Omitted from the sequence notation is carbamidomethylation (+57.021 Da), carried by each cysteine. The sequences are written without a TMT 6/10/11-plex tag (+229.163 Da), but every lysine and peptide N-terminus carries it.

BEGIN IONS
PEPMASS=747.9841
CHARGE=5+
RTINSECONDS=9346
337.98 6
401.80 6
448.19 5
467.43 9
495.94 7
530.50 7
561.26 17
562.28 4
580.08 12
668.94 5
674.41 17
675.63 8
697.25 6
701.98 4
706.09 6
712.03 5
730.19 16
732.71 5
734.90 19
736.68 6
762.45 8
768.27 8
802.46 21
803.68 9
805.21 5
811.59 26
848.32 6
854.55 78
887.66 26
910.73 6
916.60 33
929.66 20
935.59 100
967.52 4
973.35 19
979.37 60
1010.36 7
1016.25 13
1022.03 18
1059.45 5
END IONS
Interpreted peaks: 768.27 is y20^3+, 935.59 is y25^3+, 448.19 is b2 +M[Oxidation]A, 561.26 is b3 +L, 674.41 is b4 +I, 802.46 is b5 +Q, 467.43 is b6^2+ +M, 916.60 is y24^3+ or b6-17
Putative peptide: M[Oxidation]ALIQMGSVEEAVQALIDLHNHDLGENHHLR - fairly high
PTMs: oxidation on M1 | Chemical formula: C157[13C]4H260N47[15N]O50S2 | Monoisotopic mass: 3734.8824 Da | Precursor mass error: +0.5 ppm | Explained intensity: 33% | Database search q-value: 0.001 | Source protein: Polypyrimidine tract-binding protein 1 (PTBP1, P26599) | Organism: Homo sapiens

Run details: The origin of the sample is Homo sapiens. Sample details: material: cells; health: high grade serous ovarian cancer; extract: acetyl-lysine peptide enrichment (acetylome); multiplexed conditions: cell line pairs (platinum-sensitive and resistant), carboplatin 8 h, 24 h or vehicle, plus bridge channel. The enzyme used for digestion was trypsin. Instrument and fragmentation method: Orbitrap Fusion, CID. Low-resolution MS/MS; allow 0.5 m/z on fragment masses.